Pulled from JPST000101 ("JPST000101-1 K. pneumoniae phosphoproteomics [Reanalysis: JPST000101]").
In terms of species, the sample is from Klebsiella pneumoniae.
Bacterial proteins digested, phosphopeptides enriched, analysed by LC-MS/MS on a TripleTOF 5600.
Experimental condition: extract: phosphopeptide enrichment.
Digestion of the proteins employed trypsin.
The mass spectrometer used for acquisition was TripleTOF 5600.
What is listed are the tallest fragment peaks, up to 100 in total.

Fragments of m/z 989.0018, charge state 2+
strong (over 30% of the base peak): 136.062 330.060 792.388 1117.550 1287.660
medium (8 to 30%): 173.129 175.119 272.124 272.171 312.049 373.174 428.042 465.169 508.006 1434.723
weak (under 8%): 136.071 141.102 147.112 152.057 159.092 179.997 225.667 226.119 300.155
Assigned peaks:
175.119,y1 +R
792.388,y7
1117.550,y10 +PLD
1287.660,y12 +GL
1434.723,y13 +F
226.119,b3-18
272.124,AAE internal
300.155,AEV internal
373.174,TAAE internal
Peptide: ATAAEVFGLPLDSVSSEQR
Chance of being right: 90%
Alternative assignments: none
Mods: none | Chemical formula: C85H137N23O31 | Calculated monoisotopic mass: 1975.9851 Da | Backbone bonds with an ion: 5 of 18 | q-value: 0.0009